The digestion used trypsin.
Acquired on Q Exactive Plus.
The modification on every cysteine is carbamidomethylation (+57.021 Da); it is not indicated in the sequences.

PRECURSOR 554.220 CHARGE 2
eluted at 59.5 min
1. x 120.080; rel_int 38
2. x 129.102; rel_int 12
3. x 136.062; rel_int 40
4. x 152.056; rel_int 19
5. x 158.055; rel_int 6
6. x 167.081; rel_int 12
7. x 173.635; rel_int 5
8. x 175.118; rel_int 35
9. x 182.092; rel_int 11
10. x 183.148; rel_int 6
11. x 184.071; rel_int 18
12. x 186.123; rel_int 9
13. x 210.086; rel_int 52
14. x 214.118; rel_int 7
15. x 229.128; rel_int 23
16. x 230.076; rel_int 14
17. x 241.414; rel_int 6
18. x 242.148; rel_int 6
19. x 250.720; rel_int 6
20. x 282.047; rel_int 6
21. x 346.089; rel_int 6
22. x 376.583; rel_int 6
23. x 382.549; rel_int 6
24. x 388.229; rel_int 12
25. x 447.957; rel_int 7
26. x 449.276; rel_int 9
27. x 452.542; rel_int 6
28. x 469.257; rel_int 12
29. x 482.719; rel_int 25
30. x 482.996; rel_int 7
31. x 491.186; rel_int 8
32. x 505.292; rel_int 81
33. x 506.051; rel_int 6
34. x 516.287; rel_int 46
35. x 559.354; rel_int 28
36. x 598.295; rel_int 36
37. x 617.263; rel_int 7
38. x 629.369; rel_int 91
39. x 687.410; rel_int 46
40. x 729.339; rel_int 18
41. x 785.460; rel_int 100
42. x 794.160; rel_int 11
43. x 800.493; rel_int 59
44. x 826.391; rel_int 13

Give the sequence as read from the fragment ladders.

With m/z 554.220 and charge 2+, the precursor has a neutral mass of 1106.425 Da.

Reading the y ions from the C-terminus, with water plus a proton (19.018) as the start:
y1 175.118: +156.100 = R
y3 469.257: +294.139 = tentatively F + F
y4 598.295: +129.038 = E
y5 729.339: +131.044 = M
y6 826.391: +97.052 = P
What remains between the final y ion and the whole peptide (MH+)? 281.04 = unidentified residues

That gives [gap 281.04]PME[gap 294.139]R; these steps do not settle the rest.

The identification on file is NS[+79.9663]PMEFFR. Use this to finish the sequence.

281.04: NS[+79.9663], 281.041 by calculation
294.139: FF, 294.137 by calculation
Calculated mass 1106.426 Da; observed 1106.425 Da.

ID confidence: 0.99
Fragment ions: 175.118 y1 | 469.257 y3 | 598.295 y4 | 729.339 y5 | 826.391 y6 | 282.047 b2 | 184.071 b2-H3PO4 | 120.080 F immonium